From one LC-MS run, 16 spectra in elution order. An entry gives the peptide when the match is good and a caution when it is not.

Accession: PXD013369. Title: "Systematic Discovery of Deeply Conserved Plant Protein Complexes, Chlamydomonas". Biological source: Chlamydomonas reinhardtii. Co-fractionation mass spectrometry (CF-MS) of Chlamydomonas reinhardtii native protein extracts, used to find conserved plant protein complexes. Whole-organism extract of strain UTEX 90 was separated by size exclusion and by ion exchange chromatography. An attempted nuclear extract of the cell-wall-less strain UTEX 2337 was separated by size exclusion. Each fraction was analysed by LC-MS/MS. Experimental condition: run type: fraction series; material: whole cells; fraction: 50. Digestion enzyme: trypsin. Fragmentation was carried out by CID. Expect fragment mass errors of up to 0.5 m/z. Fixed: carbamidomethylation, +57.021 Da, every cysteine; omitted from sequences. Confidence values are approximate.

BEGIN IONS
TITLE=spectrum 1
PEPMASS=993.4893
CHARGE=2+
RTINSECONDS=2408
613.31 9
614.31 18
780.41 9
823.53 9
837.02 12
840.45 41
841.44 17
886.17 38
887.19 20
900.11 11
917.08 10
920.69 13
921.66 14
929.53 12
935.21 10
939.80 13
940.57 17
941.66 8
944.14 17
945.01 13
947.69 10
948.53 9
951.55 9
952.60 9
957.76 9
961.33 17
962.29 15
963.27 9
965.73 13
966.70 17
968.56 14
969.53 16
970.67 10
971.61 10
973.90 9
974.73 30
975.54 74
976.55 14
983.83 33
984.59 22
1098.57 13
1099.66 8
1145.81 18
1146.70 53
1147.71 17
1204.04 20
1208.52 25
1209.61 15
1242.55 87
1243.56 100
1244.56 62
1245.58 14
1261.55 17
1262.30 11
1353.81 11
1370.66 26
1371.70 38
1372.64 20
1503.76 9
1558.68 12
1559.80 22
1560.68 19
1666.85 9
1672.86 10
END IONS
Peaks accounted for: 613.31 y5; 1242.55 y11; 1370.66 y12; 1558.68 y14; 886.17 y16++; 614.31 b6; 1098.57 b10; 1371.70 b13; 983.83 p-H2O++; 1099.66 b10 13C; 1372.64 b13 13C
ID: NVVLGMKPCVGSEMYTAK via the M+2 peak [uncertain]; N[Deamidated]VVLGMKPCVGSEMYTAK via the M+1 peak [outside chance]
The extra dalton could be deamidation or an isotope peak.

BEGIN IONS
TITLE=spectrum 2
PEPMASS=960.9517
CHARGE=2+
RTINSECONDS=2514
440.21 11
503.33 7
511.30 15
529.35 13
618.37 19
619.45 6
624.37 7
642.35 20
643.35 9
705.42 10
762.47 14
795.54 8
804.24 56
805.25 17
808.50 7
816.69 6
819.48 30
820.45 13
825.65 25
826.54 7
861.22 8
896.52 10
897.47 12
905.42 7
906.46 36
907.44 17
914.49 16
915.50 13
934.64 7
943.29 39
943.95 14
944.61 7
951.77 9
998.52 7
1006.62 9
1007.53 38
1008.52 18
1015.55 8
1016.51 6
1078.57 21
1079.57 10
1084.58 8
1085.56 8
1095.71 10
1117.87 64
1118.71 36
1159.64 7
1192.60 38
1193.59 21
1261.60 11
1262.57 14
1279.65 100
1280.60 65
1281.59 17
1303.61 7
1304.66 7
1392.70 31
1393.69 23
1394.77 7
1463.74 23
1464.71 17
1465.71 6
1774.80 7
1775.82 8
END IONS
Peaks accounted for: 503.33 y4; 618.37 y5; 705.42 y6; 762.47 y7; 819.48 y8; 906.46 y9; 1007.53 y10; 1078.57 y11; 1192.60 y12; 1279.65 y13; 1392.70 y14; 1463.74 y15; 825.65 y16++; 861.22 y17++; 529.35 b5; 642.35 b6; 914.49 b9; 1015.55 b10; 1159.64 b12; 1303.61 b14; 1774.80 b18; 1261.60 y13-H2O; 1262.57 y13-NH3; 440.21 b4-H2O; 511.30 b5-H2O; 624.37 b6-H2O; 897.47 b9-NH3; 998.52 b10-NH3; 1084.58 b11-H2O; 896.52 b9-H2O or y18++; 619.45 y5 13C; 643.35 b6 13C; 820.45 y8 13C; 907.44 y9 13C; 1008.52 y10 13C; 1016.51 b10 13C; 1079.57 y11 13C; 1193.59 y12 13C; 1280.60 y13 13C; 1304.66 b14 13C; 1393.69 y14 13C; 1464.71 y15 13C; 1775.82 b18 13C
ID: EAAWAISNATSGGSN[Deamidated]DQIK [probable]; EAAWAISNATSGGSNDQ[Deamidated]IK [outside chance]
The peaks do not settle the modification site.
Cleavages seen: 15 of 18; Order taken from the database: E1-A2, D16-I18

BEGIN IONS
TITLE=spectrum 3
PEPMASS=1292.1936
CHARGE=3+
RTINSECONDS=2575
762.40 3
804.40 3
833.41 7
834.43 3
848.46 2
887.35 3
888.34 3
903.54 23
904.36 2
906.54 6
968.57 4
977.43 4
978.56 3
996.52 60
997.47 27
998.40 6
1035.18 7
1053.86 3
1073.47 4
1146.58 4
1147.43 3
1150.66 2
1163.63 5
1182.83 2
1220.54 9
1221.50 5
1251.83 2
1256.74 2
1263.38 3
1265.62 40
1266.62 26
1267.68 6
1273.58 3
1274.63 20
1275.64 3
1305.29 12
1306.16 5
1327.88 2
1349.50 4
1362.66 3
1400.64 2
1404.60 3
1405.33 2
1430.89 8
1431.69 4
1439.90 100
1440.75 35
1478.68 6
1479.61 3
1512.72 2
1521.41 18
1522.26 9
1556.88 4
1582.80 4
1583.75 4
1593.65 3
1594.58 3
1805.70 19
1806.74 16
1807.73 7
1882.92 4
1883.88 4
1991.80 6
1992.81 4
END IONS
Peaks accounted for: 848.46 y8; 977.43 y9; 1163.63 y11; 1220.54 y12; 1349.50 y13; 1478.68 y14; 1593.65 y15; 1805.70 y17; 903.54 y17++; 1991.80 y19; 1053.86 y20++; 1256.74 y24++; 1305.29 y25++; 1439.90 y28++; 1521.41 y29++; 1556.88 y30++; 762.40 b6; 833.41 b7; 1150.66 b10; 1265.62 b11; 1582.80 b14; 1882.92 b17; 1035.18 b19++; 996.52 b8 or y19++; 834.43 b7 13C; 1221.50 y12 13C; 1266.62 b11 13C; 1479.61 y14 13C; 1583.75 b14 13C; 1594.58 y15 13C; 1806.74 y17 13C; 1883.88 b17 13C; 1992.81 y19 13C
ID: ITDREFAYPGDPGYNADGEPDDEEGGEEEEEEAGGK via the M+1 peak [favoured]; ITDREFAYPGDPGYN[Deamidated]ADGEPDDEEGGEEEEEEAGGK [outside chance]
The extra dalton could be deamidation or an isotope peak.

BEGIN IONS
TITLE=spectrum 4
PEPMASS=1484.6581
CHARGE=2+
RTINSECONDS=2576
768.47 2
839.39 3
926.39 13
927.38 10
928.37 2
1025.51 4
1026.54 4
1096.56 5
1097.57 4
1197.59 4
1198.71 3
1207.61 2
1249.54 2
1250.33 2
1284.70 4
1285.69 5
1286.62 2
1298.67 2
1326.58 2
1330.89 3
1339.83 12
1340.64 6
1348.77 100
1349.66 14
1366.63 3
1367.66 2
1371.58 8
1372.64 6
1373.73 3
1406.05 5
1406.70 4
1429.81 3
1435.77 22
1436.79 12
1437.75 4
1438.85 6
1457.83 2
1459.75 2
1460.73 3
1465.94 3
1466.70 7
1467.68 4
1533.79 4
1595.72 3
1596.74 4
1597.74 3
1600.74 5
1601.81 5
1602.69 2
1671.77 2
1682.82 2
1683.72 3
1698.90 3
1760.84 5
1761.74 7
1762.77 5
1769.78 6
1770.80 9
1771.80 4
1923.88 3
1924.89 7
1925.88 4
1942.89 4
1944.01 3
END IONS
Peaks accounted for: 768.47 y6; 839.39 y7; 926.39 y8; 1096.56 y10; 1197.59 y11; 1284.70 y12; 1371.58 y13; 1601.81 y15; 1761.74 y16; 1249.54 y22++; 1348.77 y24++; 1366.63 b12; 1467.68 b13; 1596.74 b14; 1683.72 b15; 1770.80 b16; 1942.89 b18; 1339.83 y24-H2O++; 1097.57 y10 13C; 1367.66 b12 13C; 1372.64 y13 13C; 1597.74 b14 13C; 1602.69 y15 13C; 1762.77 y16 13C; 1771.80 b16 13C; 1944.01 b18 13C
ID: GVDPTKDVACYCTQ[Deamidated]SSTAVSACNEFAK via the M+1 peak [favoured]; GVDPTKDVACYCTQSSTAVSACNEFAK via the M+2 peak [outside chance]
The extra dalton could be deamidation or an isotope peak.

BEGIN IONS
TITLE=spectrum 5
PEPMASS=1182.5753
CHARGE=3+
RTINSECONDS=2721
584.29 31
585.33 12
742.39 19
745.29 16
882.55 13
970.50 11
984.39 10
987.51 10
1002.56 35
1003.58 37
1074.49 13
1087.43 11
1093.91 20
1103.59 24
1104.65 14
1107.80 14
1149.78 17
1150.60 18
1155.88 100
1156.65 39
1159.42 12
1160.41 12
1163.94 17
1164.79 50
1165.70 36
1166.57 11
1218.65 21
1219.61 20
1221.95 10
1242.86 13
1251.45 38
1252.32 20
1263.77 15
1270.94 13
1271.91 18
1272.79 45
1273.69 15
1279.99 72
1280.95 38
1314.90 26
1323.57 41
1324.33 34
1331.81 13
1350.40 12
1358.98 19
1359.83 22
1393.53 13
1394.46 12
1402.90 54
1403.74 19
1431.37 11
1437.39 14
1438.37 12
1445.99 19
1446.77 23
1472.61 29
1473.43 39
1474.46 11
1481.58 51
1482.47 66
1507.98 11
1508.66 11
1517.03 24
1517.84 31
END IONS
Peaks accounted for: 1002.56 y10; 1103.59 y11; 1218.65 y12; 1331.81 y13; 1087.43 y22++; 1159.42 y24++; 1251.45 y26++; 1279.99 y27++; 1323.57 y28++; 1358.98 y29++; 1445.99 y31++; 1517.03 y33++; 987.51 b12; 1107.80 b26++; 1221.95 b28++; 584.29 y6 or b7; 742.39 y8 or b9; 882.55 b11-H2O or y28+++; 1481.58 b33++ or y32++; 1104.65 y11 13C; 1219.61 y12 13C
ID: AVAATVAASSASGPSGSSHGPSFSAALDTPYGTPGPASR via the M+1 peak [probable]
Cleavages seen: 12 of 38; Order taken from the database: A1-V6, P14-S15, G16-S17, S18-A26, P30-R39

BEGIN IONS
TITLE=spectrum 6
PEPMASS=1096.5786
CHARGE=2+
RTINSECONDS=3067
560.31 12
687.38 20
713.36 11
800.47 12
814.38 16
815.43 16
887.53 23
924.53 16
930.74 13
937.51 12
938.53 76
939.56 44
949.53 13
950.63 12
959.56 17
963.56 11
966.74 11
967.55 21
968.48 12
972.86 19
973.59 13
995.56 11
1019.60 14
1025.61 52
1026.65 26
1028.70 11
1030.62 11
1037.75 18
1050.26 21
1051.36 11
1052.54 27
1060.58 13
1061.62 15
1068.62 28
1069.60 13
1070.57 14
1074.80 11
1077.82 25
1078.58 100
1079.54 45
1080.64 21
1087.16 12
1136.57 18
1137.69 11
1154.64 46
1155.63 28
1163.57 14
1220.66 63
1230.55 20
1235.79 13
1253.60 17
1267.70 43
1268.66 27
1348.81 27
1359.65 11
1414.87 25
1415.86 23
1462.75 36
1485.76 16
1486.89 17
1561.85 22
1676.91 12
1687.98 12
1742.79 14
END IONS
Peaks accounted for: 560.31 y4; 938.53 y8; 1025.61 y9; 1154.64 y10; 1267.70 y11; 1414.87 y12; 1485.76 y13; 1687.98 y15; 930.74 y17++; 924.53 b9; 1253.60 b12; 1019.60 b10-H2O; 1087.16 p-H2O++; 939.56 y8 13C; 1026.65 y9 13C; 1155.63 y10 13C; 1268.66 y11 13C; 1415.86 y12 13C; 1486.89 y13 13C
ID: FLAATSDAFIESPPAIHIYK via the M+1 peak [secure]
Cleavages seen: 9 of 19; Order taken from the database: F1-A3, A4-T5, S6-D7, P13-I16, H17-K20

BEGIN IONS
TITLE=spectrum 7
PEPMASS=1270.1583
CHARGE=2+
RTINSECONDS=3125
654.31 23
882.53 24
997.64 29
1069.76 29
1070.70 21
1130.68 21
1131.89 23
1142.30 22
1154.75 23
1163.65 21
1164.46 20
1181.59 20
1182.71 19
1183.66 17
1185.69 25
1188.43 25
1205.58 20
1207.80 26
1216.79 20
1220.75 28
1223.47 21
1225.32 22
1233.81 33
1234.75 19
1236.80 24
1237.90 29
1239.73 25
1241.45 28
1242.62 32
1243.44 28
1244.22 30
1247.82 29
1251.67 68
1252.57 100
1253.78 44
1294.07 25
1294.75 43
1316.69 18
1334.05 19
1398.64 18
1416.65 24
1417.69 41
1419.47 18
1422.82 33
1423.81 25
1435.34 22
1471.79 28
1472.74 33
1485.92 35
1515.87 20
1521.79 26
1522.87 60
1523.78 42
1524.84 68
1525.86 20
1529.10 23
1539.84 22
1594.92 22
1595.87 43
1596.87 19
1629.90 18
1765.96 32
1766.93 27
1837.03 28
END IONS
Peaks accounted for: 654.31 y6; 882.53 y8; 1181.59 y11; 1252.57 y12; 1422.82 y14; 1523.78 y15; 1594.92 y16; 1233.81 y26++; 1163.65 y11-H2O; 1154.75 b14-H2O; 1522.87 b18-H2O; 997.64 y9 or b12-NH3; 1423.81 y14 13C
ID: ATAANTTAAGLATGIAALDIDHDVAGR via the M+2 peak [probable]
Cleavages seen: 8 of 26; Order taken from the database: T2-L11, G14-I15, A17-D19, I20-D21, H22-R27

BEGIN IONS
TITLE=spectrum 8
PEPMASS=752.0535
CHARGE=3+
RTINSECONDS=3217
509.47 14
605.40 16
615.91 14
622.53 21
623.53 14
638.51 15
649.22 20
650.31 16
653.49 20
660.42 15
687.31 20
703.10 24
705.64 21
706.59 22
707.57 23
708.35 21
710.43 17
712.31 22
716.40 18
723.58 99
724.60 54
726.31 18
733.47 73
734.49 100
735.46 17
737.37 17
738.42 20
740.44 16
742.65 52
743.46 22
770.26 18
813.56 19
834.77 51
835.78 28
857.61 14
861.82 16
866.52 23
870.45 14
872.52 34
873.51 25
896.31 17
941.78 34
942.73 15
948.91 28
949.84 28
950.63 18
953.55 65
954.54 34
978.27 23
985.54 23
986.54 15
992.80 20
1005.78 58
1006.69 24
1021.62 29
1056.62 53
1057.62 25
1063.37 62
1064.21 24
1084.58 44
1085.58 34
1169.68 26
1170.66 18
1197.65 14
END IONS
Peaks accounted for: 509.47 y4; 866.52 y7; 953.55 y8; 1084.58 y9; 1197.65 y10; 978.27 y17++; 1063.37 y19++; 872.52 b8; 985.54 b9; 1056.62 b10; 1169.68 b11; 941.78 b17++; 1005.78 b18++; 605.40 y5-NH3; 734.49 y6-NH3; 735.46 y6-NH3 13C; 954.54 y8 13C; 986.54 b9 13C; 1057.62 b10 13C; 1085.58 y9 13C; 1170.66 b11 13C
ID: KGITDEDILALMSDELHQPK via the M+1 peak [secure]
Cleavages seen: 11 of 19; Order taken from the database: G2-I3, T4-I8, D14-L16, P19-K20

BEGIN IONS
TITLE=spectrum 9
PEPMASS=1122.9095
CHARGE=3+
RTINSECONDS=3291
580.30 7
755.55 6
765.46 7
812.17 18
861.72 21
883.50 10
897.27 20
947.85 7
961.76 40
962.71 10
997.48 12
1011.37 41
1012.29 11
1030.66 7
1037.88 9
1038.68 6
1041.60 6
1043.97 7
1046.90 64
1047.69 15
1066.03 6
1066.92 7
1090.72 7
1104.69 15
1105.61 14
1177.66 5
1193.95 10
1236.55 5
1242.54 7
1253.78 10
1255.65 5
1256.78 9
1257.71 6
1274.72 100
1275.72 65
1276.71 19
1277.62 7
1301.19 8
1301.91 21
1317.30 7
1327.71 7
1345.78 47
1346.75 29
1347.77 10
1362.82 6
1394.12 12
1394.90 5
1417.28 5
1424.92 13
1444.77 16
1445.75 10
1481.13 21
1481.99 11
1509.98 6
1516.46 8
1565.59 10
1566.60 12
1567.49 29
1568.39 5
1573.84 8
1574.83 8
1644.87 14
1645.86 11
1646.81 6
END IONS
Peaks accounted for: 883.50 y9; 1030.66 y10; 1177.66 y11; 1274.72 y12; 1345.78 y13; 1444.77 y14; 1573.84 y15; 1644.87 y16; 1301.91 y24++; 1394.12 y26++; 1516.46 y28++; 580.30 b5; 765.46 b7; 1090.72 b10; 1046.90 b19++; 1242.54 b22++; 1424.92 b26++; 1481.13 b27++; 1509.98 b28++; 1567.49 b29++; 1256.78 y12-H2O; 1327.71 y13-H2O; 1236.55 b11-NH3; 961.76 b17++ or b9; 1011.37 y28+++ or b18++; 1275.72 y12 13C; 1346.75 y13 13C; 1445.75 y14 13C; 1574.83 y15 13C; 1645.86 y16 13C
ID: VHVEDGKPVEYQ[Deamidated]QLVAEVAPFFGGHIIGDSK [uncertain]; VHVEDGKPVEYQQ[Deamidated]LVAEVAPFFGGHIIGDSK [outside chance]; VHVEDGKPVEYQQLVAEVAPFFGGHIIGDSK via the M+1 peak [outside chance]
The extra dalton could be deamidation or an isotope peak.

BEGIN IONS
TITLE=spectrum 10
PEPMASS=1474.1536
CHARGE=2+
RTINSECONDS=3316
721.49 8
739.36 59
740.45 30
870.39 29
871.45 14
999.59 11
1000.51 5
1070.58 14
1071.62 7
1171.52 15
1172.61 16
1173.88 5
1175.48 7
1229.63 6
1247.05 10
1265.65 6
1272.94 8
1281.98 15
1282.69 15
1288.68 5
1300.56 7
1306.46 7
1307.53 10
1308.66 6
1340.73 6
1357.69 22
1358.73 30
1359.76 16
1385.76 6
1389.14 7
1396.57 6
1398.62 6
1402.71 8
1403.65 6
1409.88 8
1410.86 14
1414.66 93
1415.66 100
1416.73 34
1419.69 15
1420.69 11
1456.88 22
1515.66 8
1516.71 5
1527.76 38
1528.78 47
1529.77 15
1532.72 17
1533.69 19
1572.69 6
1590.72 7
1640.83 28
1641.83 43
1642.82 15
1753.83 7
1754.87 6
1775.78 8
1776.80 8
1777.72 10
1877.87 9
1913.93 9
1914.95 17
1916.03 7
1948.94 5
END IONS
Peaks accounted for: 739.36 y6; 870.39 y7; 999.59 y8; 1070.58 y9; 1171.52 y10; 1300.56 y11; 1357.69 y12; 1414.66 y13; 1527.76 y14; 1640.83 y15; 1753.83 y16; 1913.93 y17; 1281.98 y23++; 1389.14 y25++; 1307.53 b12; 1533.69 b14; 1590.72 b15; 1776.80 b17; 1877.87 b18; 1948.94 b19; 721.49 y6-H2O; 1340.73 y12-NH3; 1396.57 y13-H2O; 1402.71 b13-H2O; 1515.66 b14-H2O; 1572.69 b15-H2O; 740.45 y6 13C; 871.45 y7 13C; 1000.51 y8 13C; 1071.62 y9 13C; 1308.66 b12 13C; 1415.66 y13 13C; 1754.87 y16 13C; 1777.72 b17 13C
ID: GIVDGCN[Deamidated]DSDCILLGGETAEMPGFYQK [favoured]; GIVDGCNDSDCILLGGETAEMPGFYQK via the M+1 peak [outside chance]
The extra dalton could be deamidation or an isotope peak.

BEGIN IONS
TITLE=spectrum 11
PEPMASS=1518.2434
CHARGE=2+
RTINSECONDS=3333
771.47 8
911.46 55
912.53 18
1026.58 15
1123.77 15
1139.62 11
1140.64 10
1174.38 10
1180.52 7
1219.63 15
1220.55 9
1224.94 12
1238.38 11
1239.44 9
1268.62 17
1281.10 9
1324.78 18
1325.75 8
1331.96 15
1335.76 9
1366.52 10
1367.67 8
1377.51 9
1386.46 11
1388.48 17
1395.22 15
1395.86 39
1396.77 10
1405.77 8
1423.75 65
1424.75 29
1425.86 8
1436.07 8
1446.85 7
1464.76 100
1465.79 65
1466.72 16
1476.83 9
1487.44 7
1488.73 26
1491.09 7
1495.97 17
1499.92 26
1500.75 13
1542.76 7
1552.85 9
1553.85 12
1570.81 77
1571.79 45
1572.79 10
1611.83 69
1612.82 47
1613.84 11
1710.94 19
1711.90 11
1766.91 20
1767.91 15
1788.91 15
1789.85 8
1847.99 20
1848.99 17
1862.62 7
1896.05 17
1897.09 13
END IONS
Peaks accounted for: 911.46 y9; 1026.58 y10; 1139.62 y11; 1268.62 y12; 1367.67 y13; 1464.76 y14; 1611.83 y15; 1710.94 y16; 1847.99 y17; 1123.77 y21++; 1174.38 y22++; 1281.10 y24++; 1331.96 y25++; 1388.48 y26++; 1324.78 b12; 1423.75 b13; 1570.81 b14; 1766.91 b16; 1896.05 b17; 1395.22 b26++; 1446.85 y14-H2O; 771.47 b7-H2O; 1405.77 b13-H2O; 1552.85 b14-H2O; 1553.85 b14-NH3; 1542.76 a14; 912.53 y9 13C; 1325.75 b12 13C; 1424.75 b13 13C; 1465.79 y14 13C; 1571.79 b14 13C; 1612.82 y15 13C; 1711.90 y16 13C; 1767.91 b16 13C; 1848.99 y17 13C; 1897.09 b17 13C
ID: MQLTITTPDGEHVFPVEIDGSTSFADVK via the M+1 peak [secure]
Cleavages seen: 15 of 27; Order taken from the database: M1-Q2, I5-T6, P8-E11, G20-D26, V27-K28

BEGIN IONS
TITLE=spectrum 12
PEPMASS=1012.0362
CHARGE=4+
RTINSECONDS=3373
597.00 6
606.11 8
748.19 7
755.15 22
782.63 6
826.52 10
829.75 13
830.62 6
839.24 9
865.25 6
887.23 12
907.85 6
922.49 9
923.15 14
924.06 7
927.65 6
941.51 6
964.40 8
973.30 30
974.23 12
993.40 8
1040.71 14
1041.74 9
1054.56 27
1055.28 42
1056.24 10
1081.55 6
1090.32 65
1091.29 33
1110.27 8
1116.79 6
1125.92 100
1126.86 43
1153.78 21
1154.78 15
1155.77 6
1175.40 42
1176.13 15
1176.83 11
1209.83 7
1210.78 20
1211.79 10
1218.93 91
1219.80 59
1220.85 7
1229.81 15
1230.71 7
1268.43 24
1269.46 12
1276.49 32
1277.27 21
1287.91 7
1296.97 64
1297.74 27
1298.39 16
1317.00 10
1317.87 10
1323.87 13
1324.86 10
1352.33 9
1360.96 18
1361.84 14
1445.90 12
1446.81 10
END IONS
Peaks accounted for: 829.75 y16++; 887.23 y17++; 922.49 y18++; 973.30 y19++; 1054.56 y20++; 1090.32 y21++; 1125.92 y22++; 1175.40 y23++; 1218.93 y24++; 1268.43 y25++; 1296.97 y26++; 1360.96 y27++; 907.85 y27+++; 1445.90 y29++; 826.52 b7; 927.65 b8; 1040.71 b9; 1153.78 b10; 1210.78 b11; 606.11 b11++; 1323.87 b12; 755.15 b14++; 1276.49 b37+++; 1116.79 y22-H2O++; 1209.83 y24-H2O++; 1287.91 y26-H2O++; 1041.74 b9 13C; 1154.78 b10 13C; 1211.79 b11 13C; 1324.86 b12 13C
ID: TNEVRLLTLLGLQGVSVAAYTADAAAACKRPAAEVEDAK via the M+2 peak [probable]
Cleavages seen: 18 of 38; Order taken from the database: T1-L7, A24-D37, A38-K39

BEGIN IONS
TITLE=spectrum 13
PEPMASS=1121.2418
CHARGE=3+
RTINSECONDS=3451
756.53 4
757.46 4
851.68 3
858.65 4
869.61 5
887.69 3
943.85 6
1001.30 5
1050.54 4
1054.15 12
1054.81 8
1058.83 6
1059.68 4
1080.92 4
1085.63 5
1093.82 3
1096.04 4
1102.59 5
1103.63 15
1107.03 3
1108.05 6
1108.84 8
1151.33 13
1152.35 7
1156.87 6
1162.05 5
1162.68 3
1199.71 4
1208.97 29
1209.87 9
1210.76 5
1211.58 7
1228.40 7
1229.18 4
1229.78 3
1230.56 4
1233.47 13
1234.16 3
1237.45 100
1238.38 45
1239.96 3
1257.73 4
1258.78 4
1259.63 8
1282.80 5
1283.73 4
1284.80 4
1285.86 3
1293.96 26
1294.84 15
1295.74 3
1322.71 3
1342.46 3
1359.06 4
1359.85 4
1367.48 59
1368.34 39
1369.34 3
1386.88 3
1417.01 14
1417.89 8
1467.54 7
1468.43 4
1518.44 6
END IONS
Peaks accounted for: 1151.33 y23++; 1208.97 y24++; 1237.45 y25++; 1293.96 y26++; 1367.48 y27++; 1417.01 y28++; 887.69 b8; 1359.85 b13
ID: LVITTVFLGDANDDGLTEVSGLTGLTSDHGSVR via the M+2 peak [uncertain]; LVITTVFLGDAN[Deamidated]DDGLTEVSGLTGLTSDHGSVR via the M+1 peak [outside chance]
The extra dalton could be deamidation or an isotope peak.

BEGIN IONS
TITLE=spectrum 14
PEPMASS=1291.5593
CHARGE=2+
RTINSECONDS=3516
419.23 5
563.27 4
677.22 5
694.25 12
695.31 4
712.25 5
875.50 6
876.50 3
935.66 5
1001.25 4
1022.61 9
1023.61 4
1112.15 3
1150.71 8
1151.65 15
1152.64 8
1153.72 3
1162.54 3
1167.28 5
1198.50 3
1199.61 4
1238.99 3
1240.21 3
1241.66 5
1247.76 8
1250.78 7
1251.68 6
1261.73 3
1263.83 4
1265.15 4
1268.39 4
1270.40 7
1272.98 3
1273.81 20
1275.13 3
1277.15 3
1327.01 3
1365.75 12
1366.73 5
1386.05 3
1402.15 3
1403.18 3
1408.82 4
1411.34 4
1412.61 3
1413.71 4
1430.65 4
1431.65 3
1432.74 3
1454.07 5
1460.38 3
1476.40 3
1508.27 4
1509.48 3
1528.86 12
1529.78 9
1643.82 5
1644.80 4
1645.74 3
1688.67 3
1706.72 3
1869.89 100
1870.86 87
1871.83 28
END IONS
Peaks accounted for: 875.50 y7; 1022.61 y8; 1151.65 y9; 1250.78 y10; 1365.75 y11; 1528.86 y12; 1643.82 y13; 1869.89 y15; 935.66 y15++; 1167.28 y19++; 712.25 b6; 1430.65 b12; 1706.72 b14; 563.27 b5-H2O; 694.25 b6-H2O; 1198.50 b10-H2O; 1199.61 b10-NH3; 1412.61 b12-H2O; 1413.71 b12-NH3; 1688.67 b14-H2O; 876.50 y7 13C; 1023.61 y8 13C; 1152.64 y9 13C; 1251.68 y10 13C; 1366.73 y11 13C; 1431.65 b12 13C; 1529.78 y12 13C; 1644.80 y13 13C; 1870.86 y15 13C
ID: TFNMSMPEDYDVEFWQSMPVK via the M+1 peak [secure]
Cleavages seen: 9 of 20; Order taken from the database: T1-F2, N3-M6, P7-E8, W15-K21

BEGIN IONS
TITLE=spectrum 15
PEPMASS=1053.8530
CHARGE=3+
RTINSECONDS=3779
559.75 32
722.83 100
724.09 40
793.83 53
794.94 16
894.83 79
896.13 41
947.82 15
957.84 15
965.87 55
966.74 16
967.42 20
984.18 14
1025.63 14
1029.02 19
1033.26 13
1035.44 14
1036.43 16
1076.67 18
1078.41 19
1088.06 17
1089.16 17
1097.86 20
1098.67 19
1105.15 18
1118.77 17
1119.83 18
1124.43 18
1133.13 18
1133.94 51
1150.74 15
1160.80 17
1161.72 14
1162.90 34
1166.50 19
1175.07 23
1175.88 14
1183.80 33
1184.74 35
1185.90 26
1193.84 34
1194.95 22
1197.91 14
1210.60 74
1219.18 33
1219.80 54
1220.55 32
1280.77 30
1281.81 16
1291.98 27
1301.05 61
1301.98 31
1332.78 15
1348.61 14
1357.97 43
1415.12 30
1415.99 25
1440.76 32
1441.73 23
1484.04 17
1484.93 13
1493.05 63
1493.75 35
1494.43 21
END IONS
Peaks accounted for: 559.75 y5; 722.83 y6; 793.83 y7; 894.83 y8; 965.87 y9; 1193.84 y11; 1280.77 y12; 1440.76 y13; 957.84 b9; 1097.86 b20++; 1183.80 b22++; 1219.18 b23++; 1301.05 b24++; 1415.12 b26++; 1493.05 b28++; 947.82 y9-H2O; 1124.43 b21-H2O++; 1175.07 b22-H2O++; 1291.98 b24-H2O++; 1348.61 b25-H2O++; 1484.04 b28-H2O++; 794.94 y7 13C; 966.74 y9 13C; 1194.95 y11 13C; 1281.81 y12 13C; 1441.73 y13 13C
ID: RMLGEVLSAVEFLDSACSDLATAYLDGVR via the M+1 peak [secure]
Cleavages seen: 11 of 28; Order taken from the database: R1-A9, V10-A16, D19-L20, L25-D26, G27-V28

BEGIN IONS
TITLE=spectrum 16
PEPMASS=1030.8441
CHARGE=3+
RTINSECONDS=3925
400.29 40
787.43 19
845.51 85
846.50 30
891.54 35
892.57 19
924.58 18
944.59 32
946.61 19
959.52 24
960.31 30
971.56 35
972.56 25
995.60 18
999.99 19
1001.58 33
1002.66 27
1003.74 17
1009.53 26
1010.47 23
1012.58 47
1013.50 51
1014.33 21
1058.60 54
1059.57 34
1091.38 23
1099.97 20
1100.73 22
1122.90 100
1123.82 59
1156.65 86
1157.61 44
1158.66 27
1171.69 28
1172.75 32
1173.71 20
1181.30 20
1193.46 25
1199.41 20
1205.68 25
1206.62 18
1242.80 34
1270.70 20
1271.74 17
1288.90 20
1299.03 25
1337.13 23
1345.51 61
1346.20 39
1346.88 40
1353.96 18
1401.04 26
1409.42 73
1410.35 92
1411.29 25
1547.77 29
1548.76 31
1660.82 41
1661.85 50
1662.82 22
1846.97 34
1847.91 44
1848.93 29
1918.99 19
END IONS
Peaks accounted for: 400.29 y3; 845.51 y7; 944.59 y8; 1058.60 y9; 1171.69 y10; 1242.80 y11; 1099.97 y19++; 891.54 b8; 1205.68 b11; 1548.76 b14; 1661.85 b15; 1847.91 b16; 924.58 b16++; 1918.99 b17; 960.31 b17++; 1122.90 b20++; 1345.51 b24++; 1001.58 b10-H2O; 1401.04 b25-H2O++; 846.50 y7 13C; 892.57 b8 13C; 1059.57 y9 13C; 1206.62 b11 13C; 1662.82 b15 13C; 1848.93 b16 13C
ID: SLGLEDLYGAWN[Deamidated]EVLWALNVCDGLQPR via the M+1 peak [favoured]; SLGLEDLYGAWNEVLWALNVCDGLQPR via the M+2 peak [outside chance]
The extra dalton could be deamidation or an isotope peak.